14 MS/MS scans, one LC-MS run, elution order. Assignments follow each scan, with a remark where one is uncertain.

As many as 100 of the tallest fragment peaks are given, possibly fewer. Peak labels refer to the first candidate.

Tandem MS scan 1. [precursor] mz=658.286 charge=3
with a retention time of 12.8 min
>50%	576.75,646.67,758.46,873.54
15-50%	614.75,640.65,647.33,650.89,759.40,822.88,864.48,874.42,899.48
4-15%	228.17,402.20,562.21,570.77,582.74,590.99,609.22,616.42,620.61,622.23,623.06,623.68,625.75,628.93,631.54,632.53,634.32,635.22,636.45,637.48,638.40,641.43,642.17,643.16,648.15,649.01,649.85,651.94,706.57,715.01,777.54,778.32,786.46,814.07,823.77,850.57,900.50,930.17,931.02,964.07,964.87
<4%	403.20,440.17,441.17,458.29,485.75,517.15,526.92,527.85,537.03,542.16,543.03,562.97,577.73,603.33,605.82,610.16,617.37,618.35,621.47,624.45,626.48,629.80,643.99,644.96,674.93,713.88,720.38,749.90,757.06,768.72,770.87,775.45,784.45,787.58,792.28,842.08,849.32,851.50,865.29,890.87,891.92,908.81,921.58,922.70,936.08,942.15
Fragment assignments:
  228.17 b2
  402.20 y4
  403.20 y4 13C
  458.29 b4
  576.75 y15-H2O 3+
  582.74 y15 3+
  590.99 b10-H2O 2+
  646.67 y6
  650.89 y11 2+
  715.01 y12 2+
  758.46 y13 2+
  775.45 y7
  777.54 b13-H2O 2+
  822.88 y14 2+
  864.48 y15-H2O 2+
  873.54 y15 2+
Hits:
1. LNTESQGC[+57.0215]NH[+57.0215]EEDAGVR (toss-up, 60%)
2. LNTESQGC[+57.0215]NHE[+57.0215]EDAGVR (long shot, 5%)
The doubt is over which residue is modified.

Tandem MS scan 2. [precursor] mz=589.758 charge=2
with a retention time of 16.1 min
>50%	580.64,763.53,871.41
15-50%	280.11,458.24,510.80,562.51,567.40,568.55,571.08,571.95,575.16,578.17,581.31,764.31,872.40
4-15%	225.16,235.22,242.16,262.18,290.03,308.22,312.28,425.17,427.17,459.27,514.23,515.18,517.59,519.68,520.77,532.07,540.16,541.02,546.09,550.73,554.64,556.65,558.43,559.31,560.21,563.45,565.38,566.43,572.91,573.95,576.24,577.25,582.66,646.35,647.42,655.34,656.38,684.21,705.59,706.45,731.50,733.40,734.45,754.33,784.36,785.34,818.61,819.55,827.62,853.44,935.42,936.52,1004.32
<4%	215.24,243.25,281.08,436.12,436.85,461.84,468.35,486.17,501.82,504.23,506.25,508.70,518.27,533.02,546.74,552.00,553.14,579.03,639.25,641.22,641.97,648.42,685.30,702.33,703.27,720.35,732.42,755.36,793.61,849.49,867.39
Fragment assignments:
  280.11 a2
  308.22 b2
  312.28 y2
  425.17 y3
  506.25 b4-H2O
  540.16 y4
  580.64 parent-H2O 2+
  639.25 b5
  655.34 y5
  656.38 y5 13C
  754.33 b6
  755.36 b6 13C
  784.36 y6
  785.34 y6 13C
  853.44 y7-H2O
  867.39 b7
  871.41 y7
  872.40 y7 13C
  1004.32 b8
Hits:
1. [+57.0215]-SYSEDDIHR (toss-up, 45%)

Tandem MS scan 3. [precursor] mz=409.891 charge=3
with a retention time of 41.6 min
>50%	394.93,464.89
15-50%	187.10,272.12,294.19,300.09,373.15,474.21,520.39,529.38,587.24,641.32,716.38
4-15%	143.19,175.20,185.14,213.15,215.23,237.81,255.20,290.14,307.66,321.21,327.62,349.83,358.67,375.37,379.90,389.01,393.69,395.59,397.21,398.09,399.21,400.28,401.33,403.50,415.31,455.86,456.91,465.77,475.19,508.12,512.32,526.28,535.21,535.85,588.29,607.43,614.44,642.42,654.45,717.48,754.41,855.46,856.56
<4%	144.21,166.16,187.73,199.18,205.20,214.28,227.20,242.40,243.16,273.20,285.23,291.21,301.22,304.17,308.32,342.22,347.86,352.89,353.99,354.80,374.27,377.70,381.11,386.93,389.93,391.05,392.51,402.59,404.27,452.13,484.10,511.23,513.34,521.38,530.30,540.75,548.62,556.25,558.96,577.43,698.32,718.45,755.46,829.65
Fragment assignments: none made
Hits: unidentified

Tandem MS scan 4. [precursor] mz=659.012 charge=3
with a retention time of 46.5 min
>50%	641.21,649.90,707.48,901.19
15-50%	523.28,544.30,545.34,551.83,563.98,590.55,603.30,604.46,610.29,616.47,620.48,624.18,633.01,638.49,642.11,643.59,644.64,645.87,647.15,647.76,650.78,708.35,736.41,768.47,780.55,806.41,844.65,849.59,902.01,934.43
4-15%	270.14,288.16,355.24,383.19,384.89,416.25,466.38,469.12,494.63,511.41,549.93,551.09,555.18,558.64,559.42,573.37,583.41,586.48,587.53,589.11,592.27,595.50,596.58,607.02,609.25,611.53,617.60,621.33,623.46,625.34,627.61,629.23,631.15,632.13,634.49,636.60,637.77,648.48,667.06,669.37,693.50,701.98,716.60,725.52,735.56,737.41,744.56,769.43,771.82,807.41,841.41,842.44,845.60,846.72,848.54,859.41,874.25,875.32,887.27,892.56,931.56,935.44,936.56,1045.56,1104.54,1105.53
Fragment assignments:
  270.14 y2-H2O
  288.16 y2
  384.89 b6 2+
  416.25 y3
  494.63 y9 2+ or b8 2+
  544.30 y4
  545.34 y4 13C
  604.46 y11 2+
  616.47 b11 2+
  643.59 y5
  667.06 b12 2+
  669.37 b5
  707.48 b13-H2O 2+
  716.60 b13 2+
  744.56 y6
  768.47 b6
  769.43 b6 13C
  780.55 b14 2+
  844.65 b15 2+
  859.41 y7
  901.19 b16 2+
  931.56 b7
  1045.56 b9
Hits:
1. [+57.0215]-VRPC[+57.0215]VVYGGADTVQQIR (likely, 65%)

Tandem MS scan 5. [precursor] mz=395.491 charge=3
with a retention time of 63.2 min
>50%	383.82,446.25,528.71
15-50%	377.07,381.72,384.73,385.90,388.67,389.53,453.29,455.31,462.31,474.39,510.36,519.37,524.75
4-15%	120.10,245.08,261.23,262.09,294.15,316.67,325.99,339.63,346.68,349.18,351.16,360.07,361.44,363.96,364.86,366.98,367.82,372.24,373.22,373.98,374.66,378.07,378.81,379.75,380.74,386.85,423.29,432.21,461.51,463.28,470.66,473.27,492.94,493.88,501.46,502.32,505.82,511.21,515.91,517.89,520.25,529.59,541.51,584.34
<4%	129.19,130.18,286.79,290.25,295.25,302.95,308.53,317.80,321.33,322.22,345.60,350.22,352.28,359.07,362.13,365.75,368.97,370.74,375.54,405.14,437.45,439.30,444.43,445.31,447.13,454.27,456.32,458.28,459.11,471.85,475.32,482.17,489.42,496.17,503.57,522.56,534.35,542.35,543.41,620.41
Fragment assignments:
  120.10 Imm-F
  294.15 y2
  388.67 y6 2+
  446.25 b7 2+
  462.31 y7 2+
  519.37 y8 2+
Hits:
1. FNFGEEEFK, carrying a calcium ion in place of two protons (+37.947 Da) at an undetermined site (very likely, 90%)
Protein match: ATP-dependent RNA helicase DDX1 (Ddx1, Q641Y8)

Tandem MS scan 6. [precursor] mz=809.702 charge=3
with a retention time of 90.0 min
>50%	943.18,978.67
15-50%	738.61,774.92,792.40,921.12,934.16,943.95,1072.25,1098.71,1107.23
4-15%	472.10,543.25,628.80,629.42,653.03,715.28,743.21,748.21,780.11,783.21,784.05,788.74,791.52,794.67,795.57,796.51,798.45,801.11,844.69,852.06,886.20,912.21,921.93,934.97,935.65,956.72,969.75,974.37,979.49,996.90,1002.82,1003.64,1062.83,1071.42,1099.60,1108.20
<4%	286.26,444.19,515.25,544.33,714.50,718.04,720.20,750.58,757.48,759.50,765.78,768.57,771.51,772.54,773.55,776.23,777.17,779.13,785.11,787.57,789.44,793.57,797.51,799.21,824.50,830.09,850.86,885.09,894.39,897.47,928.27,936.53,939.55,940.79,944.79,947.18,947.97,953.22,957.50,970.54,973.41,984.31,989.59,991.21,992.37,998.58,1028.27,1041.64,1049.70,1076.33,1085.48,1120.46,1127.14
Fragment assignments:
  286.26 b3
  543.25 b5
  544.33 b5 13C
  794.67 y15 2+
  897.47 b9
  934.16 y18-H2O 2+
  943.18 y18 2+
  978.67 y19 2+
  1071.42 y20 2+
  1098.71 b21 2+
  1107.23 y21 2+
Hits:
1. DVAWAPSIGLPTSTIASC[+57.0215]SQDGR and a calcium ion in place of two protons (+37.947 Da), position not fixed by the fragments (toss-up, 40%)

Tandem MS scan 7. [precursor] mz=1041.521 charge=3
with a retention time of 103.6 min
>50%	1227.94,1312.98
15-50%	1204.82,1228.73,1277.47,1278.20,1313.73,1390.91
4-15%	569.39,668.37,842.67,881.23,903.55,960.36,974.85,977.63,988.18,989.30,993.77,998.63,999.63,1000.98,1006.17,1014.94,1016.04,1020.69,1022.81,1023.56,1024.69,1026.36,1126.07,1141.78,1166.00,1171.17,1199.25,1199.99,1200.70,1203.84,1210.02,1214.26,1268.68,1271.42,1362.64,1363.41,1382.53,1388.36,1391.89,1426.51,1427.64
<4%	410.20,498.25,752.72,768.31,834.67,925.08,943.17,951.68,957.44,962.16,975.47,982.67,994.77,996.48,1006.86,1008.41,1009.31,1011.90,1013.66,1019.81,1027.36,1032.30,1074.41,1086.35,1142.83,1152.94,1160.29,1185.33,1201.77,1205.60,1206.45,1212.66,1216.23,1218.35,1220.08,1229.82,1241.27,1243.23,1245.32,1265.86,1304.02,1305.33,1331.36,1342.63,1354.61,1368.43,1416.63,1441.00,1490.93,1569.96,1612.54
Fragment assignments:
  498.25 b6
  569.39 b7
  668.37 b8
  988.18 y29-H2O 3+
  999.63 y19 2+
  1199.25 y22 2+
  1227.94 y23 2+
  1268.68 y12
  1277.47 y24 2+
  1312.98 y25 2+
  1362.64 y26 2+
  1390.91 y27 2+
  1426.51 y28 2+
  1490.93 y29 2+
Hits:
1. AAQAGVAVGDWVLSIDGEN[+0.9840]AGSLTHIEAQNK (likely, 70%)
2. AAQAGVAVGDWVLSIDGENAGSLTHIEAQN[+0.9840]K (long shot, 5%)
The doubt is over which residue is modified.

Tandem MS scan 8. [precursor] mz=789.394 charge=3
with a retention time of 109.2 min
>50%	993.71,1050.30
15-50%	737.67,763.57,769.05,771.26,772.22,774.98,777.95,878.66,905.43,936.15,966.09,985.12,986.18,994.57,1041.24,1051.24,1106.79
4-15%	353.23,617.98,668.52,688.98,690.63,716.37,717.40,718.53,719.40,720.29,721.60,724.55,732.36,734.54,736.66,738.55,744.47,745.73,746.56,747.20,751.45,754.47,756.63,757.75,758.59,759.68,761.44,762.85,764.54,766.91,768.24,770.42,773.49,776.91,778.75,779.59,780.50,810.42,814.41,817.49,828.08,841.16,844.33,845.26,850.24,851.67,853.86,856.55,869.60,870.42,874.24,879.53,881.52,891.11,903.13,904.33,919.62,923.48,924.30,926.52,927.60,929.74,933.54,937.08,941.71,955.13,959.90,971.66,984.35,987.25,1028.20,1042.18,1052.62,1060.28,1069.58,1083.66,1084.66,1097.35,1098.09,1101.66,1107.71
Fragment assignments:
  817.49 y7
  878.66 y18 2+
  936.15 y19 2+
  993.71 y20 2+
  1041.24 y21-H2O 2+
  1050.30 y21 2+
  1106.79 y22 2+
Hits:
1. GPLLDDGALLQAVSAGAASPEFTK + a potassium ion in place of a proton (+37.956 Da) (site open) (long shot, 30%)

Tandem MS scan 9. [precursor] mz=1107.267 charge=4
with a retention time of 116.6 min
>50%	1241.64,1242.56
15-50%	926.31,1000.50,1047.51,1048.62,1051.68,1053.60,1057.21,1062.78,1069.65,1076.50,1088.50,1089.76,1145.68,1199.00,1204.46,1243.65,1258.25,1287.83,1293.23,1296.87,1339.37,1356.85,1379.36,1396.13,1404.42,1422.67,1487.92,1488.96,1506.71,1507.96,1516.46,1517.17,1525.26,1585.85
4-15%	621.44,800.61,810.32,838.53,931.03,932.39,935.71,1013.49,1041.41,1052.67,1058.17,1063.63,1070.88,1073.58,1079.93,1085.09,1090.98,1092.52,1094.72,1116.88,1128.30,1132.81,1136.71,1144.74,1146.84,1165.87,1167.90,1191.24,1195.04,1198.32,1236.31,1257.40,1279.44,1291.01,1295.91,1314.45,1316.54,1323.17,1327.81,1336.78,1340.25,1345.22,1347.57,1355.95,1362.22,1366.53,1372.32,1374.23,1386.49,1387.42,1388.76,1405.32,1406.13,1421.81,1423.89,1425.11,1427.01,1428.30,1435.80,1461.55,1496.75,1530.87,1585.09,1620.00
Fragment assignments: none made
Hits: unidentified

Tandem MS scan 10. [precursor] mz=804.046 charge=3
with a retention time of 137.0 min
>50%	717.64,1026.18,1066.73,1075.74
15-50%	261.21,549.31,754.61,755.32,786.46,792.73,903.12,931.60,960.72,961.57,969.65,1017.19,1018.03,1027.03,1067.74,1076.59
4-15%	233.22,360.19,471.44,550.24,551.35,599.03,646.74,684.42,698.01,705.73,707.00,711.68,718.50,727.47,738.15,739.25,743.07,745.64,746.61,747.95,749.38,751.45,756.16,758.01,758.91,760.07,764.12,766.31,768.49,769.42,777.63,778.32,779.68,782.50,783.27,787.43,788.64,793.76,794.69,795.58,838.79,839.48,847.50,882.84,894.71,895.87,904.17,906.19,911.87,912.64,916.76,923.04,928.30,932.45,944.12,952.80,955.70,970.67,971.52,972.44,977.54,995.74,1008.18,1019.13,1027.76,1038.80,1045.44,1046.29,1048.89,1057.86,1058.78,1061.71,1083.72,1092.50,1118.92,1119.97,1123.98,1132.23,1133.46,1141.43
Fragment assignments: none made
Hits: unidentified

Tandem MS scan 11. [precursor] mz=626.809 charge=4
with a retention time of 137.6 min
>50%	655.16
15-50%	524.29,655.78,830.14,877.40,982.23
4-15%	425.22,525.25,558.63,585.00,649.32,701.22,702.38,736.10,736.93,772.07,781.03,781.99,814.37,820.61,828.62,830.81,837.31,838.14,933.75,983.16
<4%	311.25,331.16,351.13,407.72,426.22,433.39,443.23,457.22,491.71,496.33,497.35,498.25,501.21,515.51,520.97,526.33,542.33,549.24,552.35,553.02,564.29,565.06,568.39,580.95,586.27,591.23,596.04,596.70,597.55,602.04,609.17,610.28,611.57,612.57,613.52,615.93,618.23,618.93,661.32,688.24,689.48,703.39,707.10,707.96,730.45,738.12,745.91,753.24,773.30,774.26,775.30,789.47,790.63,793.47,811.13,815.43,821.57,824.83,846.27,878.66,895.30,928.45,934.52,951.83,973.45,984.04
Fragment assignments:
  425.22 b5-H2O
  457.22 y3
  524.29 b6-H2O
  542.33 b6
  586.27 y4
  701.22 y5
  702.38 y5 13C
  814.37 y6
  815.43 y6 13C
  820.61 y13 2+
  877.40 y14 2+
  982.23 y16 2+
Hits:
1. QGLSGVPILSEEELSLLDEFYK + a potassium ion in place of a proton (+37.956 Da) (site open) (toss-up, 40%)

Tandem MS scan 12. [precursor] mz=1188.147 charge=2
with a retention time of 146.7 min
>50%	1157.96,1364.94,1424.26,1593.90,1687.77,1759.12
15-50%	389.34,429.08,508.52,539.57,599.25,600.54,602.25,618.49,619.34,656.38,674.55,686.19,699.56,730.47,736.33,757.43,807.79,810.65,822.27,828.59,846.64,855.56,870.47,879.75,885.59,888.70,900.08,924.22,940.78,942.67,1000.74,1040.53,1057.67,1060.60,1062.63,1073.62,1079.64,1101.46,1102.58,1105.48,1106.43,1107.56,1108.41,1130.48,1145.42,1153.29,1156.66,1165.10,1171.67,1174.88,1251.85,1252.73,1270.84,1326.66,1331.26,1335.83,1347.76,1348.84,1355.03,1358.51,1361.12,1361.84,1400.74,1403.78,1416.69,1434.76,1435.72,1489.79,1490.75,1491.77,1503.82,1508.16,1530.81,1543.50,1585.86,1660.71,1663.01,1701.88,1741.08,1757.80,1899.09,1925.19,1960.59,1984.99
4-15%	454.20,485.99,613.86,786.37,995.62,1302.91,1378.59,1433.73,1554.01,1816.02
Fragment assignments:
  599.25 b6-H2O
  940.78 b9
  1107.56 y10
  1108.41 y10 13C
  1251.85 b12-NH3
  1435.72 y13
  1530.81 y14-H2O
  1759.12 y16
  1899.09 b18-NH3
  1984.99 y18
Hits:
1. TAAFLLPILSQIYTD[+57.0215]GPGEALK (long shot, 15%)
2. TAAFLLPILSQIYTDGPGE[+57.0215]ALK (long shot, 10%)
The doubt is over which residue is modified.

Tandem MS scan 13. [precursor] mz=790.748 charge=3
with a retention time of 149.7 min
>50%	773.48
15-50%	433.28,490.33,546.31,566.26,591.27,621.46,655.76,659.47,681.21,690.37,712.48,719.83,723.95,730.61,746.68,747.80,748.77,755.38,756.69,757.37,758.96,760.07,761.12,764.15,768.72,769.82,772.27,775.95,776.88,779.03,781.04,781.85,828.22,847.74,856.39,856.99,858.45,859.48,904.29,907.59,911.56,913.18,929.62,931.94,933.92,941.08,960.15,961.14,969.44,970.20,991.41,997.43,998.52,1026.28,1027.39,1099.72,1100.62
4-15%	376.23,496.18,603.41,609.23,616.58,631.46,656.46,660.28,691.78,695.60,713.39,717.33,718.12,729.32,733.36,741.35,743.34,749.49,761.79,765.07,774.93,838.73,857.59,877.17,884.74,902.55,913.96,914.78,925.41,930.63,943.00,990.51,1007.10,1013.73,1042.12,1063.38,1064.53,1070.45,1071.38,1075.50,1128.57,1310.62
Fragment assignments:
  376.23 y4
  433.28 y5
  546.31 y6
  591.27 b6-H2O
  609.23 b6
  621.46 b11 2+
  659.47 y7
  660.28 y7 13C
  695.60 y14 2+
  712.48 y8-H2O or b13-H2O 2+
  730.61 y8
  747.80 b14-H2O 2+
  856.39 b16 2+
  858.45 y9
  859.48 y9 13C
  913.18 b17 2+
  929.62 y10
  930.63 y10 13C
  969.44 b18 2+
  1099.72 y21 2+
  1128.57 b10 or y22 2+
Hits:
1. DGADIHSD[+57.0215]LFISIAQAILGGTAK (long shot, 35%)
2. [+57.0215]-DGADIHSDLFISIAQAILGGTAK (long shot, 20%)
3. DGADIH[+57.0215]SDLFISIAQAILGGTAK (long shot, 5%)
The doubt is over which residue is modified.

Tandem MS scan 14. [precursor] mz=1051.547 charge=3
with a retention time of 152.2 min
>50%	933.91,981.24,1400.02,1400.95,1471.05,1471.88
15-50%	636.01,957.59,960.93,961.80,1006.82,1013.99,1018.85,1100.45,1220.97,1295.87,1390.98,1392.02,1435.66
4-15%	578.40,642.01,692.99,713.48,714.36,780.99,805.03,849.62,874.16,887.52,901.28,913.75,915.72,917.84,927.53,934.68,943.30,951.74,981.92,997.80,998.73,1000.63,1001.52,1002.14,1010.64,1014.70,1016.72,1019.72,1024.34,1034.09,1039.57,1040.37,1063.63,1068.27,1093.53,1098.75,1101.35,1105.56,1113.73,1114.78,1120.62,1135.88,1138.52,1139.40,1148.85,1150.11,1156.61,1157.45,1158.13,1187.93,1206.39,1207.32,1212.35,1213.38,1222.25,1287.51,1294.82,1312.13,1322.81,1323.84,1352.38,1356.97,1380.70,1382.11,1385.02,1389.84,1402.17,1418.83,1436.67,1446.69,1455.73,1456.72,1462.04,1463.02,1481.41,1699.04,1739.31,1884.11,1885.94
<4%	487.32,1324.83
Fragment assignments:
  636.01 b11 2+
  713.48 y6
  714.36 y6 13C
  849.62 y16 2+
  915.72 b17 2+
  1000.63 y9
  1001.52 y9 13C
  1018.85 y19 2+
  1100.45 y20 2+
  1113.73 y10
  1120.62 b21 2+
  1156.61 y21 2+
  1220.97 y22 2+ or b23 2+
  1294.82 y23 2+
  1323.84 y12
  1324.83 y12 13C
  1380.70 y13 or b26-H2O 2+
  1389.84 b26 2+
  1400.02 y25 2+
  1435.66 y26 2+
  1455.73 b13
  1456.72 b13 13C
  1471.05 y27 2+
Hits:
1. LVAAPLFELYDNAPGYGPIISSLPQLLSR + a calcium ion in place of two protons (+37.947 Da) (site open) (very likely, 90%)
Protein match: Cleavage and polyadenylation specificity factor subunit 5 (Nudt21, Q4KM65)

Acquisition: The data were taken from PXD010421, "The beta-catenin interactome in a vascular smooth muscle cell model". This sample is of Rattus norvegicus origin. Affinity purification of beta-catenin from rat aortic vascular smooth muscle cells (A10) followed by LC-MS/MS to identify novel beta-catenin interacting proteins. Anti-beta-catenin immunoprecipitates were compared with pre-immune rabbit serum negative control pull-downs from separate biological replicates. Sample conditions: strain: A10 (ATCC CRL-1476); material: aortic vascular smooth muscle cells; medium: high glucose DMEM with 10% fetal bovine serum; treatment: rabbit serum control pull-down; extract: immunoprecipitate eluate. Protease: trypsin. Which instrument and fragmentation? LTQ Orbitrap Elite and CID. Fragments were measured at unit resolution, so match them within 0.5 m/z.